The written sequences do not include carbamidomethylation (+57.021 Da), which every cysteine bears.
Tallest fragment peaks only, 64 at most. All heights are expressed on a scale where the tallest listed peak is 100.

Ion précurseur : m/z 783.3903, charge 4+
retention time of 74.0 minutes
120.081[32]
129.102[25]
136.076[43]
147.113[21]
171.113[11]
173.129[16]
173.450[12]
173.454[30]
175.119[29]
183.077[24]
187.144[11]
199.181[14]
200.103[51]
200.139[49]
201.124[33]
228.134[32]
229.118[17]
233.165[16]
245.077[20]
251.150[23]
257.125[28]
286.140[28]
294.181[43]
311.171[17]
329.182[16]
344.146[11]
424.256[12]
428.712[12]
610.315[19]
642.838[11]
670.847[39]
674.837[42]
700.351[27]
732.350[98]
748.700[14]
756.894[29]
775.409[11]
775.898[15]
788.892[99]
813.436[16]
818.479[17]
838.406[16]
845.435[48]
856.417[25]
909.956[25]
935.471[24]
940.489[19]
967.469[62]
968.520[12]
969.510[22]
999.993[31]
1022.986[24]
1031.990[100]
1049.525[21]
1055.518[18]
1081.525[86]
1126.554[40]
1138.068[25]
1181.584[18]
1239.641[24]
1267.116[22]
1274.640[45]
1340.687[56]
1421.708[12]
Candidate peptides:
* AQGLDIGNSLVEDELLDEANRVM(ox)EEAKR, high, 99%
Formula: C129H216N38O50S; Matched intensity: 66%; Taxon: Sulfurospirillum multivorans; Neutral mass: 3129.532 Da
Assigned peaks: 1031.990: y17++, 788.892: y13++, 732.350: y12++, 1081.525: y18++, 967.469: y16++, 200.103: b2+, 200.139: int. AK, 845.435: y14++, 674.837: y11++, 201.124: int. SL, 999.993: y17-CH4SO++, 756.894: y13-CH4SO++, 175.119: y1+, 257.125: b3+, 286.140: int. GLD, 700.351: y12-CH4SO++, 909.956: y15++, 856.417: b9+, 1138.068: y19++, 183.077: b2-NH3+, 1022.986: y17-H2O++, 935.471: y16-CH4SO++, 1267.116: y22++, 969.510: b10+, 1049.525: y18-CH4SO++, 245.077: int. ED, 610.315: y10++, 1181.584: y20++, 229.118: int. LD, 311.171: int. EAK-H2O, 173.129: int. SL-CO, 813.436: y14-CH4SO++, 838.406: b9-H2O+, 329.182: int. EAK, 642.838: y11-CH4SO++, 171.113: int. GL, 344.146: int. VED

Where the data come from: Species in the dataset: Sulfurospirillum multivorans and Sulfurospirillum cavolei NBRC 109482. Conditions of this sample: material: cells; extract: crude extract, short SDS gel cleanup. Protein digestion was performed with trypsin. Which instrument and fragmentation? Orbitrap Fusion and HCD.